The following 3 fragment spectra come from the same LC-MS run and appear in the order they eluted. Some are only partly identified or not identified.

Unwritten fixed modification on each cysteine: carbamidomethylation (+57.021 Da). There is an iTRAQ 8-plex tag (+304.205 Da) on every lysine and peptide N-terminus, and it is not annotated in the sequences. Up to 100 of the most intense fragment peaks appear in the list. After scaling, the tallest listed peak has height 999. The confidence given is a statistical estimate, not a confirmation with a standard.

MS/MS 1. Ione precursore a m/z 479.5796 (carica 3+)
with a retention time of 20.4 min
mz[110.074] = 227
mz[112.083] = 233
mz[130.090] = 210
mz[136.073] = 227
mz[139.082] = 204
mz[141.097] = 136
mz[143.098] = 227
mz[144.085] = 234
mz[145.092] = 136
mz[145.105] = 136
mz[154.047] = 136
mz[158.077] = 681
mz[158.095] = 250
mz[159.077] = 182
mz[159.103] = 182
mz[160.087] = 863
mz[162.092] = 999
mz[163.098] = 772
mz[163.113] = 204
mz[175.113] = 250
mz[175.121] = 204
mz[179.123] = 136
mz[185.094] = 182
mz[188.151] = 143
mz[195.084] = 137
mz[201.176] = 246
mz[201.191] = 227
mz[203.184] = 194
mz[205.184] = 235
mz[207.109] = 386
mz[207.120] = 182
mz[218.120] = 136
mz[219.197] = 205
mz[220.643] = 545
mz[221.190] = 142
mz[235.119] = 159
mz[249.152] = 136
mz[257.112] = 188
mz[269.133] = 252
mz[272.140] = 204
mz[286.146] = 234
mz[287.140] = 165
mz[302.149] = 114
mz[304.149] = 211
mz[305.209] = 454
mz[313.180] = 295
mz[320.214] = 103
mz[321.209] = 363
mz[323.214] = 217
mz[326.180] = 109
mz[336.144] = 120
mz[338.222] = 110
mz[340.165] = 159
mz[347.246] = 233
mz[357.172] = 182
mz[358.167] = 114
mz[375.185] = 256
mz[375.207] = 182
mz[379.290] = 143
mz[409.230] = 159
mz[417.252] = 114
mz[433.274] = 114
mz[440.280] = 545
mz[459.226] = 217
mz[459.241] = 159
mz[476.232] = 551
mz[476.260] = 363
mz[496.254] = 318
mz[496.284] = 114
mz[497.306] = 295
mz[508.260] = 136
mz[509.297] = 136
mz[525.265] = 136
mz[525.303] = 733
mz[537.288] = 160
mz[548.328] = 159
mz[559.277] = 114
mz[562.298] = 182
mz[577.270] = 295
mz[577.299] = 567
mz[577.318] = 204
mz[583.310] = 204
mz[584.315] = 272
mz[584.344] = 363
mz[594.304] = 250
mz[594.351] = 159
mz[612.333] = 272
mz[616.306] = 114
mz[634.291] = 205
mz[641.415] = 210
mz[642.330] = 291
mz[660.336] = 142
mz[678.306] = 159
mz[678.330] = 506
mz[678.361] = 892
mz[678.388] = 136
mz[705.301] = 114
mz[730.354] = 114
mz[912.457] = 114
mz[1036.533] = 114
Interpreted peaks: no assignments
Likeliest peptide: none found

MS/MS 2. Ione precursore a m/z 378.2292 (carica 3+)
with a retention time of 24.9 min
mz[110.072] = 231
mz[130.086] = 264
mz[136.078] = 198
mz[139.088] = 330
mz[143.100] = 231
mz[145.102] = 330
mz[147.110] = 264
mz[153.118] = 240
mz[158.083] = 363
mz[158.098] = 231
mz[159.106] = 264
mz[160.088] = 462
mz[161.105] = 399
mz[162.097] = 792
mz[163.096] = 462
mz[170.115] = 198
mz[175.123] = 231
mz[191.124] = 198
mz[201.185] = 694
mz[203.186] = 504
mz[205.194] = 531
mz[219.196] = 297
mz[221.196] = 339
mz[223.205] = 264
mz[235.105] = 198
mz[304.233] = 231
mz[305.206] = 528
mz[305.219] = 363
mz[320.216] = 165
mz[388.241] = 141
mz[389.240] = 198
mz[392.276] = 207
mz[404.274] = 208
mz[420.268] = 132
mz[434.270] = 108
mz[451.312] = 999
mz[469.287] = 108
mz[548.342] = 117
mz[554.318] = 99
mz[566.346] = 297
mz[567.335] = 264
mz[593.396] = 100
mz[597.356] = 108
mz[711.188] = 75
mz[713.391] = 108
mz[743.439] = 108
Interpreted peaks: no assignments
Likeliest peptide: no confident match

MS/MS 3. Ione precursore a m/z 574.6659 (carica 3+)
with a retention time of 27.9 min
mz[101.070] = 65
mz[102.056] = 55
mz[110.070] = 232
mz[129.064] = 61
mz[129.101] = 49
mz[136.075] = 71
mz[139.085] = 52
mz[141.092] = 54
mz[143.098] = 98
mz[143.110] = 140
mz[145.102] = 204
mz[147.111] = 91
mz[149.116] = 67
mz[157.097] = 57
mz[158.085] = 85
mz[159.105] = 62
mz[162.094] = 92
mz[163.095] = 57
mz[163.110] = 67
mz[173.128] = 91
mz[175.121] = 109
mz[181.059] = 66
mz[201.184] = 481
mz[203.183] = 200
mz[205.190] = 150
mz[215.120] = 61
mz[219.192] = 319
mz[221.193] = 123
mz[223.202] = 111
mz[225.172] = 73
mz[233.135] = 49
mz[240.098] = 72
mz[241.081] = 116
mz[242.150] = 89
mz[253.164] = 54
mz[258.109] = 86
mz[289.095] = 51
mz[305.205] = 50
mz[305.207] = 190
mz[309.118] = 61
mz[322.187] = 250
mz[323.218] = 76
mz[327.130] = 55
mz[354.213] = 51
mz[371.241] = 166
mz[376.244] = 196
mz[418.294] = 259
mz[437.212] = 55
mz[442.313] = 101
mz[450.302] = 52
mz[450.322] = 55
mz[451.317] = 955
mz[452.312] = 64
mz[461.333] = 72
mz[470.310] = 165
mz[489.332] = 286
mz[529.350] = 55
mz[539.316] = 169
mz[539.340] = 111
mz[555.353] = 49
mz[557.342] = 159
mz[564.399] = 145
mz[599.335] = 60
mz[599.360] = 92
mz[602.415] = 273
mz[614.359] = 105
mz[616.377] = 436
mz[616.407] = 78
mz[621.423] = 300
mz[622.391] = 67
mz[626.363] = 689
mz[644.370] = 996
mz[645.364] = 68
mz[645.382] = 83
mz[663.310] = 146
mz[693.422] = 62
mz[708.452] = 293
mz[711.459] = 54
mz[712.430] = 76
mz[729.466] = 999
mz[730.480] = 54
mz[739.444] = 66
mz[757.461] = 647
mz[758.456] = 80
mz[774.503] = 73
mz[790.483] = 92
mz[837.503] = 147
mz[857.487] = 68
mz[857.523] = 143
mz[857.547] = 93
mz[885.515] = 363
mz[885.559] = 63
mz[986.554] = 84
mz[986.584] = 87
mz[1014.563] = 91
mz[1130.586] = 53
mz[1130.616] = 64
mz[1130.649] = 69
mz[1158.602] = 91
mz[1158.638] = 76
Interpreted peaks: 110.070 = imm. H; 175.121 = y(1); 354.213 = y(3)-NH3; 371.241 = y(3); 376.244 = b(1); 461.333 = a(2); 489.332 = b(2); 539.340 = y(5); 626.363 = y(6); 739.444 = y(7)
Likeliest peptide: ALVNHSGLSAPVPR - 30%

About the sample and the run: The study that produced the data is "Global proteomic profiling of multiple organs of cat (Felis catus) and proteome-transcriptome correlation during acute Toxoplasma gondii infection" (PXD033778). The sample is from Felis catus. Conditions of this sample: time: 7 days post-infection. The protein sample was treated with trypsin for digestion. Data were collected on TripleTOF 5600.